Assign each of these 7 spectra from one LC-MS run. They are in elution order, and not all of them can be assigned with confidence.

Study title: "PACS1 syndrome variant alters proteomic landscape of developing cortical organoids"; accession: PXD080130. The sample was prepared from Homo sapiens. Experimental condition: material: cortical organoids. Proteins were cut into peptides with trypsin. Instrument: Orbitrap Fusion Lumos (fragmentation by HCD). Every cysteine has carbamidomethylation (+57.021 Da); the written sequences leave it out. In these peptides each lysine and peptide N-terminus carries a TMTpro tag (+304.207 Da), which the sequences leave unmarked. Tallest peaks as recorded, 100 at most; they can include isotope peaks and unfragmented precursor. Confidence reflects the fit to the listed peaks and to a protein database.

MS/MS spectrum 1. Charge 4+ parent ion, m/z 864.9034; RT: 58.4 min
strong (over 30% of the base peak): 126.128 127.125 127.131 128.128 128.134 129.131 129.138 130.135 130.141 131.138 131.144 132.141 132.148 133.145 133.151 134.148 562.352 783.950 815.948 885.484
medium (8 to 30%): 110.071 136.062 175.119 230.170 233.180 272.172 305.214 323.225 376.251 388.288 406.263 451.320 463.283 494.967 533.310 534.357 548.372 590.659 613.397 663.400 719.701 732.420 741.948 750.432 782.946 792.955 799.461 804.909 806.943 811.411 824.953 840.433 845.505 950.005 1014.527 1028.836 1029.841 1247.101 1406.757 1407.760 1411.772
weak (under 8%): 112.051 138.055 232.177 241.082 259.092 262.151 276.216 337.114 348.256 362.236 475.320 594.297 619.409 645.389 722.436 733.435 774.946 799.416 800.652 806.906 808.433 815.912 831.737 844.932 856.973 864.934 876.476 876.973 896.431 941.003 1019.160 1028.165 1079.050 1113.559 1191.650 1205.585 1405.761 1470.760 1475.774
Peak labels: 126.128 = reporter, 127.125 = reporter, 127.131 = reporter, 128.128 = reporter, 128.134 = reporter, 129.131 = reporter, 129.138 = reporter, 130.135 = reporter, 130.141 = reporter, 131.138 = reporter, 131.144 = reporter, 132.141 = reporter, 132.148 = reporter, 133.145 = reporter, 133.151 = reporter, 134.148 = reporter, 175.119 = y1, 305.214 = whole tag, 406.263 = b1, 463.283 = b2, 494.967 = y7+++, 533.310 = y8+++, 534.357 = a3, 562.352 = b3, 590.659 = y10+++, 613.397 = y5++, 645.389 = b4-H2O, 663.400 = b4, 719.701 = y13+++, 722.436 = a5, 732.420 = b5-H2O, 733.435 = y7-NH3++, 741.948 = y7++, 750.432 = b5, 799.461 = y8++, 856.973 = y9++, 876.476 = y10-H2O++, 876.973 = y10-H2O++ isotope, 885.484 = y10++, 941.003 = y11-H2O++, 950.005 = y11++, 1014.527 = y12++, 1079.050 = y13++, 1113.559 = y14-H3PO4++
Possible peptides:
1. TGVTSTS[Phospho]DS[Phospho]EEEGDDQEGEKKR (0.65)
2. TGVTST[Phospho]SDS[Phospho]EEEGDDQEGEKKR (0.25)
3. TGVTST[Phospho]S[Phospho]DSEEEGDDQEGEKKR (0.05)
The fragments leave the site open.

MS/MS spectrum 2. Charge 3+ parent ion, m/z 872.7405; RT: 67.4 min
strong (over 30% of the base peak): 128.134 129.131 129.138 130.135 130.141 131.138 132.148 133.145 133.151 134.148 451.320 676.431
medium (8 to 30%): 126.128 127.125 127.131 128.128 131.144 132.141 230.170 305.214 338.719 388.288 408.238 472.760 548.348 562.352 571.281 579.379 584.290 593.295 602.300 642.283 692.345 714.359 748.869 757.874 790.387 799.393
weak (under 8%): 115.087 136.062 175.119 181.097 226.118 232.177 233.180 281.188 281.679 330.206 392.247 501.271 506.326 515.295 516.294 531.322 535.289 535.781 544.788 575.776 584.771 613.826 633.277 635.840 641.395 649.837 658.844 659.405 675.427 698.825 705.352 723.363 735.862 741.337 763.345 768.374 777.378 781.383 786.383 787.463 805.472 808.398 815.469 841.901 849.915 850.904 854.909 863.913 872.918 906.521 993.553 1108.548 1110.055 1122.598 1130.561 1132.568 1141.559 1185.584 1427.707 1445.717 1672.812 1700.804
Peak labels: 126.128 = reporter, 127.125 = reporter, 127.131 = reporter, 128.128 = reporter, 128.134 = reporter, 129.131 = reporter, 129.138 = reporter, 130.135 = reporter, 130.141 = reporter, 131.138 = reporter, 131.144 = reporter, 132.141 = reporter, 132.148 = reporter, 133.145 = reporter, 133.151 = reporter, 134.148 = reporter, 226.118 = int PQ, 281.679 = y2-NH3++, 305.214 = whole tag, 330.206 = y3-NH3++, 338.719 = y3++, 392.247 = b1, 408.238 = b5-H3PO4++, 451.320 = y1, 472.760 = b6-H3PO4++, 501.271 = b7-H3PO4++, 531.322 = b2-NH3, 548.348 = b2, 562.352 = y2-NH3, 579.379 = y2, 584.771 = b8-H3PO4++, 642.283 = b9-H3PO4++, 659.405 = y3-NH3, 676.431 = y3, 698.825 = b10-H3PO4++, 763.345 = b11-H3PO4++, 787.463 = y4-H2O, 805.472 = y4, 815.469 = b5-H3PO4, 906.521 = y5, 993.553 = y6, 1122.598 = y7
Possible peptides:
1. SRPTS[Phospho]EGS[Phospho]DIESTEPQK (0.95)
Explained intensity: 72%; Cleavages seen: 9 of 16; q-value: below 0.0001; Order not shown by the fragments: P3-I10

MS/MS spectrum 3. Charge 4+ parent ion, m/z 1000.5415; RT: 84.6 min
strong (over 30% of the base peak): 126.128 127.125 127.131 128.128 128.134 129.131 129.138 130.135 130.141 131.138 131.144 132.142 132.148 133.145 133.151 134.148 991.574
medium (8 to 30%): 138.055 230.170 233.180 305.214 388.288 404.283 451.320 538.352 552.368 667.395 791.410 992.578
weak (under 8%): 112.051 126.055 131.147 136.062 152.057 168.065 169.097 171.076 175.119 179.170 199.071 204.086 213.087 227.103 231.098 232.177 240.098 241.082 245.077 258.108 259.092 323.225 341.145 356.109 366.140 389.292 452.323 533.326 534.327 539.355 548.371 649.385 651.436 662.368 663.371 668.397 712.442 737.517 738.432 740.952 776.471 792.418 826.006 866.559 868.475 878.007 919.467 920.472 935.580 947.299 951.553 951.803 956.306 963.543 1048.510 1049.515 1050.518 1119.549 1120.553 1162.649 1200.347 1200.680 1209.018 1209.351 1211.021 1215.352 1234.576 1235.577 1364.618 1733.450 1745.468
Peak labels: 126.128 = reporter, 127.125 = reporter, 127.131 = reporter, 128.128 = reporter, 128.134 = reporter, 129.131 = reporter, 129.138 = reporter, 130.135 = reporter, 130.141 = reporter, 131.138 = reporter, 131.144 = reporter, 131.147 = reporter, 132.142 = reporter, 132.148 = reporter, 133.145 = reporter, 133.151 = reporter, 134.148 = reporter, 305.214 = whole tag, 341.145 = int PNE, 451.320 = y1, 452.323 = y1 isotope, 552.368 = y2, 651.436 = y3, 712.442 = y7++, 737.517 = b1, 740.952 = y8++, 776.471 = y9++, 826.006 = y10++, 866.559 = b2, 878.007 = b7-H3PO4++, 935.580 = b3-H3PO4, 991.574 = y6, 992.578 = y6 isotope
Possible peptides:
1. KES[Phospho]KEEETS[Phospho]IDVAGKPNEVTK (0.60)
2. KES[Phospho]KEEET[Phospho]SIDVAGKPNEVTK (0.35)
The fragments leave the site open.

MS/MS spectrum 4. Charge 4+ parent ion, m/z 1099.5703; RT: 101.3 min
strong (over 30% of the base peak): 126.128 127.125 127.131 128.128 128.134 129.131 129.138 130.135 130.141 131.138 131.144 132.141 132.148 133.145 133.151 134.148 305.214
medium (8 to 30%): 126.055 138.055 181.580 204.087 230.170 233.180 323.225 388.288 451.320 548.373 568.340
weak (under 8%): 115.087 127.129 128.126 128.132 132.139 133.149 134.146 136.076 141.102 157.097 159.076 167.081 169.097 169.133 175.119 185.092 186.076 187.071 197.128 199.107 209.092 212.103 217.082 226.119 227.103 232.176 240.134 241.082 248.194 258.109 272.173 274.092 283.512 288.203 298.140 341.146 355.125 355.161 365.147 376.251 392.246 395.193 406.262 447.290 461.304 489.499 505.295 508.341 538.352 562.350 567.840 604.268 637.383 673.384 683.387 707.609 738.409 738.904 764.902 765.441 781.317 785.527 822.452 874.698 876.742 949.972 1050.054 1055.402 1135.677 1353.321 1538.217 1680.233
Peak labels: 126.128 = reporter, 127.125 = reporter, 127.129 = reporter, 127.131 = reporter, 128.126 = reporter, 128.128 = reporter, 128.132 = reporter, 128.134 = reporter, 129.131 = reporter, 129.138 = reporter, 130.135 = reporter, 130.141 = reporter, 131.138 = reporter, 131.144 = reporter, 132.139 = reporter, 132.141 = reporter, 132.148 = reporter, 133.145 = reporter, 133.149 = reporter, 133.151 = reporter, 134.146 = reporter, 134.148 = reporter, 136.076 = imm Y, 305.214 = whole tag, 392.246 = b1, 451.320 = y1, 508.341 = y2, 568.340 = b6-H3PO4++, 637.383 = y3, 738.409 = b9-H3PO4++, 738.904 = b9-H3PO4++ isotope, 765.441 = y4, 1135.677 = b6-H3PO4
Possible peptides:
1. SGKQGS[Phospho]PDQVSPVSEMTSTSLYQDKQEGK (0.85)
Explained intensity: 73%; Cleavages seen: 5 of 28; Order not shown by the fragments: G2-K25

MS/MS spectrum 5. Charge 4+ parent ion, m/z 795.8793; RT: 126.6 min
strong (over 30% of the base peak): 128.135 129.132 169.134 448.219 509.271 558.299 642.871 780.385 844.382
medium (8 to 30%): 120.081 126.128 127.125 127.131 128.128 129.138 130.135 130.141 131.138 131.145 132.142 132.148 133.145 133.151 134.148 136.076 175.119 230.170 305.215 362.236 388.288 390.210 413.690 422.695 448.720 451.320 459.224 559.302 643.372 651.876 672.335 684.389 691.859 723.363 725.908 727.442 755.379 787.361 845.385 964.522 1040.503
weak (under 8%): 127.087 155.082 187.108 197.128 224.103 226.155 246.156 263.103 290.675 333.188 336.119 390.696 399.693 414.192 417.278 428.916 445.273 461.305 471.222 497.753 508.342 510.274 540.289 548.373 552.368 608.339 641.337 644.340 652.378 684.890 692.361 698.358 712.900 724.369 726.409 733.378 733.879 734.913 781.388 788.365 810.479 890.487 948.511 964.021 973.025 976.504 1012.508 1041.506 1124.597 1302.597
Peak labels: 120.081 = imm F, 126.128 = reporter, 127.087 = int GP-CO, 127.125 = reporter, 127.131 = reporter, 128.128 = reporter, 128.135 = reporter, 129.132 = reporter, 129.138 = reporter, 130.135 = reporter, 130.141 = reporter, 131.138 = reporter, 131.145 = reporter, 132.142 = reporter, 132.148 = reporter, 133.145 = reporter, 133.151 = reporter, 134.148 = reporter, 136.076 = imm Y, 155.082 = int GP, 169.134 = int PV-CO, 175.119 = y1, 197.128 = int PV, 246.156 = y2, 263.103 = int FD, 305.215 = whole tag, 333.188 = y3, 336.119 = int YDG, 362.236 = b1, 390.210 = y4, 445.273 = b2-CH4SO, 459.224 = int PVFD, 509.271 = b2, 510.274 = b2 isotope, 540.289 = y6-H2O, 558.299 = y6, 559.302 = y6 isotope, 608.339 = b3-CH4SO, 641.337 = y7-H3PO4, 642.871 = y11-H3PO4++, 643.372 = y11-H3PO4++ isotope, 644.340 = a3, 672.335 = b3, 691.859 = y11++, 692.361 = y11++ isotope, 698.358 = y8-H3PO4, 723.363 = b4-CH4SO, 724.369 = b4-CH4SO isotope, 733.378 = y12-H3PO4++, 733.879 = y12-H3PO4++ isotope, 755.379 = y9-H3PO4, 780.385 = b5-CH4SO, 781.388 = b5-CH4SO isotope, 787.361 = b4, 788.365 = b4 isotope, 844.382 = b5, 845.385 = b5 isotope, 976.504 = b7-CH4SO, 1012.508 = a7, 1040.503 = b7, 1041.506 = b7 isotope, 1302.597 = b9
Possible peptides:
1. GM[Oxidation]YDGPVFDLTTT[Phospho]PKGGT[Phospho]PAGSAR (0.75)
2. GM[Oxidation]YDGPVFDLT[Phospho]TTPKGGT[Phospho]PAGSAR (0.15)
3. GM[Oxidation]YDGPVFDLTT[Phospho]TPKGGT[Phospho]PAGSAR (0.10)
The fragments leave the site open.

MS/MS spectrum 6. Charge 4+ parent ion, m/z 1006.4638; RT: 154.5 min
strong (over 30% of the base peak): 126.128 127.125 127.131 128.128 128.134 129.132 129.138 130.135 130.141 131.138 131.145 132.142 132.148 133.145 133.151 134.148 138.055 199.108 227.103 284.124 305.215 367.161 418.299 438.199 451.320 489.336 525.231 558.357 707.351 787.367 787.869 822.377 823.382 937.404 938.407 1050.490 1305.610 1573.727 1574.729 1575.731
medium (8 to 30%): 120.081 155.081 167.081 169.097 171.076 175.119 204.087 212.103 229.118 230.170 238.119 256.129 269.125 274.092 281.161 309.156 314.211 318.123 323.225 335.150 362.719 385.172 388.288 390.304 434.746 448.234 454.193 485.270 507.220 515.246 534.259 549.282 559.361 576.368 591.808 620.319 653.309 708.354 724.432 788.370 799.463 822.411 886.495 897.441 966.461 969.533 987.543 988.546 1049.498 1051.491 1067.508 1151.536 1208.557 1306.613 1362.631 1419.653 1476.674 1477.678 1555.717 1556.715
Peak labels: 126.128 = reporter, 127.125 = reporter, 127.131 = reporter, 128.128 = reporter, 128.134 = reporter, 129.132 = reporter, 129.138 = reporter, 130.135 = reporter, 130.141 = reporter, 131.138 = reporter, 131.145 = reporter, 132.142 = reporter, 132.148 = reporter, 133.145 = reporter, 133.151 = reporter, 134.148 = reporter, 155.081 = int PG, 169.097 = int AP, 175.119 = y1, 199.108 = int PE-CO, 212.103 = int PGG, 227.103 = int PE, 229.118 = int EV, 238.119 = int SAP-H2O, 256.129 = int SAP, 269.125 = int PGGG, 284.124 = int PEG, 305.215 = whole tag, 318.123 = y2-NH3, 335.150 = y2, 385.172 = int PEGT, 390.304 = a1, 418.299 = b1, 448.234 = y3, 489.336 = b2, 549.282 = y4, 558.357 = b3-H3PO4, 559.361 = b3-H3PO4 isotope, 620.319 = y5, 653.309 = y12++, 707.351 = y6, 708.354 = y6 isotope, 787.367 = y16++, 787.869 = y16++ isotope, 788.370 = y16++ 2nd isotope, 799.463 = b6-H3PO4, 822.377 = y7, 822.411 = b5-H2O, 823.382 = y7 isotope, 886.495 = b7-H3PO4, 897.441 = b6, 937.404 = y8, 938.407 = y8 isotope, 966.461 = b7-H2O, 987.543 = b8-H3PO4, 988.546 = b8-H3PO4 isotope, 1050.490 = y9, 1051.491 = y9 isotope, 1067.508 = b8-H2O, 1151.536 = y10, 1208.557 = y11, 1305.610 = y12, 1306.613 = y12 isotope, 1362.631 = y13, 1419.653 = y14, 1476.674 = y15, 1477.678 = y15 isotope, 1555.717 = y16-H2O, 1556.715 = y16-H2O isotope, 1573.727 = y16, 1574.729 = y16 isotope, 1575.731 = y16 2nd isotope
Possible peptides:
1. LAS[Phospho]PSGSTSS[Phospho]GLEVVAPEGTSAPGGGPGTLDDSATICR (0.35)
2. LAS[Phospho]PSGSTS[Phospho]SGLEVVAPEGTSAPGGGPGTLDDSATICR (0.20)
3. LAS[Phospho]PSGST[Phospho]SSGLEVVAPEGTSAPGGGPGTLDDSATICR (0.10)
4. LAS[Phospho]PSGSTSSGLEVVAPEGT[Phospho]SAPGGGPGTLDDSATICR (0.05)
The fragments leave the site open.

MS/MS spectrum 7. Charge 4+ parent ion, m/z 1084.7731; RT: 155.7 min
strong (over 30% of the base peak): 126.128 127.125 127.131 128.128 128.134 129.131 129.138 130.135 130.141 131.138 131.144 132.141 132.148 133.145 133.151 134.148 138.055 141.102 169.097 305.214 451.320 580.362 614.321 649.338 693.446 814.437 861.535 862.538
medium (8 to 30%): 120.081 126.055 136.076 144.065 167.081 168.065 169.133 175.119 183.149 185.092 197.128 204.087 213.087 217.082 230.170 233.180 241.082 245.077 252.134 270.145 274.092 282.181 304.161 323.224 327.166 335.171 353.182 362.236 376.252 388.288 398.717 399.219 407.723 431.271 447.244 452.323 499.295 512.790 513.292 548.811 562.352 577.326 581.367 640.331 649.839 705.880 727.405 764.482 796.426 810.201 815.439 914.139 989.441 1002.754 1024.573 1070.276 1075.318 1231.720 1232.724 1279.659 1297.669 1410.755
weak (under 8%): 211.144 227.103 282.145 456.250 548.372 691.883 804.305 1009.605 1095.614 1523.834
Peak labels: 126.128 = reporter, 127.125 = reporter, 127.131 = reporter, 128.128 = reporter, 128.134 = reporter, 129.131 = reporter, 129.138 = reporter, 130.135 = reporter, 130.141 = reporter, 131.138 = reporter, 131.144 = reporter, 132.141 = reporter, 132.148 = reporter, 133.145 = reporter, 133.151 = reporter, 134.148 = reporter, 136.076 = imm Y, 141.102 = int PA-CO, 167.081 = int SP-H2O, 169.097 = int PA, 183.149 = int PL-CO, 185.092 = int SP, 211.144 = int PL, 217.082 = int DE-CO, 245.077 = int DE, 252.134 = int PAT-H2O, 270.145 = int PAT, 282.181 = int PLA, 305.214 = whole tag, 362.236 = b1, 398.717 = b5-H2O++, 399.219 = b5-H2O++ isotope, 407.723 = b5++, 431.271 = y5++, 447.244 = b6-H2O++, 451.320 = y1, 452.323 = y1 isotope, 456.250 = b6++, 499.295 = b2, 512.790 = b7++, 513.292 = b7++ isotope, 562.352 = y2-H2O, 580.362 = y2, 581.367 = y2 isotope, 614.321 = b3, 640.331 = b10-H2O++, 649.338 = b10++, 649.839 = b10++ isotope, 693.446 = y3, 705.880 = b11++, 727.405 = b4, 764.482 = y4, 796.426 = b5-H2O, 814.437 = b5, 815.439 = b5 isotope, 861.535 = y5, 862.538 = y5 isotope, 1024.573 = b7, 1095.614 = b8, 1231.720 = y9, 1232.724 = y9 isotope, 1279.659 = b10-H2O, 1297.669 = b10, 1410.755 = b11, 1523.834 = b12
Possible peptides:
1. GHDLSPLASDILTNTS[Phospho]GSM[Oxidation]DEGDDYLPATTPALEK (0.30)
2. GHDLSPLASDILTNTSGS[Phospho]M[Oxidation]DEGDDYLPATTPALEK (0.25)
3. GHDLSPLASDILT[Phospho]NTSGSM[Oxidation]DEGDDYLPATTPALEK (0.20)
4. GHDLSPLASDILTNT[Phospho]SGSM[Oxidation]DEGDDYLPATTPALEK (0.20)
The fragments leave the site open.